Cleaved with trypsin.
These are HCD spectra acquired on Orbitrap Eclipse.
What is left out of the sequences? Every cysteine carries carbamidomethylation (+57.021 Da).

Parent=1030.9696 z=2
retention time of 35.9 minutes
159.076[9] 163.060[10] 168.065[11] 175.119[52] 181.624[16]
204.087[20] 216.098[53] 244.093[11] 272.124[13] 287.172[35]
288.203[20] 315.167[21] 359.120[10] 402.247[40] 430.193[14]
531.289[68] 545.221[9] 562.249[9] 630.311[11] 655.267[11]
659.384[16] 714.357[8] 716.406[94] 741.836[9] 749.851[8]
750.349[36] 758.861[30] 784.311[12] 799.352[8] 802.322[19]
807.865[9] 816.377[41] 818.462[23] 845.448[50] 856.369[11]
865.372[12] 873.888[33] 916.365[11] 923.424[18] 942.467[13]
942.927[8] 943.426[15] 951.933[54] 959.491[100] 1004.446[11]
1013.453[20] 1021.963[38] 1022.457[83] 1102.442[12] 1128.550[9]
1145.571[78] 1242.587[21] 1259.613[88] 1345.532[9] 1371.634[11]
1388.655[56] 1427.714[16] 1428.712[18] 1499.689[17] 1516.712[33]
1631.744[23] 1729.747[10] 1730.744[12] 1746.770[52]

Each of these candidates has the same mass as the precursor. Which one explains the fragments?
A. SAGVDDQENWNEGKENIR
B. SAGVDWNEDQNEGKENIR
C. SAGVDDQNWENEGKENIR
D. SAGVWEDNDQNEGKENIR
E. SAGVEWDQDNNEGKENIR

SAGVDDQENWNEGKENIR (A). Counting the matched b and y ions gives 29 for A, 20 for B, 24 for C, 17 for D and 17 for E.

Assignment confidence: 99%
Annotated peaks: b2 = 159.076, y1 = 175.119, b3 = 216.098, int DQ = 244.093, int GVD = 272.124, a4 = 287.172, y2 = 288.203, b4 = 315.167, int DDQ = 359.120, y3 = 402.247, b5 = 430.193, y4 = 531.289, b6 = 545.221, y10++ = 630.311, b7-H2O = 655.267, y5 = 659.384, y6 = 716.406, y12-H2O++ = 749.851, y12-NH3++ = 750.349, y12++ = 758.861, b8-H2O = 784.311, b8 = 802.322, y13-NH3++ = 807.865, y13++ = 816.377, y7 = 845.448, y14-NH3++ = 865.372, y14++ = 873.888, b9 = 916.365, y15++ = 923.424, y8-NH3 = 942.467, y16-H2O++ = 942.927, y16-NH3++ = 943.426, y16++ = 951.933, y8 = 959.491, p-H2O++ = 1021.963, p-NH3++ = 1022.457, b10 = 1102.442, y9-NH3 = 1128.550, y9 = 1145.571, y10-NH3 = 1242.587, y10 = 1259.613, b12 = 1345.532, y11-NH3 = 1371.634, y11 = 1388.655, y12-NH3 = 1499.689, y12 = 1516.712, y13 = 1631.744, y14-NH3 = 1729.747, y14-NH3 M+1 = 1730.744, y14 = 1746.770